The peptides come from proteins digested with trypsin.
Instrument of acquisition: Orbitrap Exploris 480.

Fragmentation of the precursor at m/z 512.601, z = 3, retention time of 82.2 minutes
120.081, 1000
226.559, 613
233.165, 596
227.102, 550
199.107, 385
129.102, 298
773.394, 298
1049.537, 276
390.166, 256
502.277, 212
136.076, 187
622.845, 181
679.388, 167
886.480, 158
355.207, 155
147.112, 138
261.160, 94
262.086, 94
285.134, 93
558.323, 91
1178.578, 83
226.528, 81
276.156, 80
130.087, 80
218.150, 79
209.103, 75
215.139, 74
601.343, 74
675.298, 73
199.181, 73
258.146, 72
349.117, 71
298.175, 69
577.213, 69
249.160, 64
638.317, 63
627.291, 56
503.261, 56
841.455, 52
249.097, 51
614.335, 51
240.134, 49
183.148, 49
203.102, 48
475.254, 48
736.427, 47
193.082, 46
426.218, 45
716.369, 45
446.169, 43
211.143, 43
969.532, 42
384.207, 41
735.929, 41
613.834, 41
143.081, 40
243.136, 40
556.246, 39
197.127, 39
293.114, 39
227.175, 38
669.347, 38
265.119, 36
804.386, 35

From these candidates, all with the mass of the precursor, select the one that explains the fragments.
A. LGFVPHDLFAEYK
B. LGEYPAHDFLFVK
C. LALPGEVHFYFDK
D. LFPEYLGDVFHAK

Result: D, LFPEYLGDVFHAK. b and y ions that find a matching peak: 1 for A, 2 for B, 1 for C and 12 for D.

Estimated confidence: very high
Peaks accounted for:
120.08 → immonium F
233.17 → a(2)
227.10 → PE internal
199.11 → PE-CO internal
129.10 → y(1)-H2O
773.39 → y(7)
1049.54 → y(9)
390.17 → PEY internal
502.28 → y(4)
136.08 → immonium Y
886.48 → y(8)
355.21 → y(3)
147.11 → y(1)
261.16 → b(2)
285.13 → FH internal
1178.58 → y(10)
130.09 → y(1)-NH3
218.15 → y(2)
209.10 → HA internal
601.34 → y(5)
675.30 → PEYLGD internal
638.32 → y(11)++
716.37 → y(6)
293.11 → EY internal
265.12 → EY-CO internal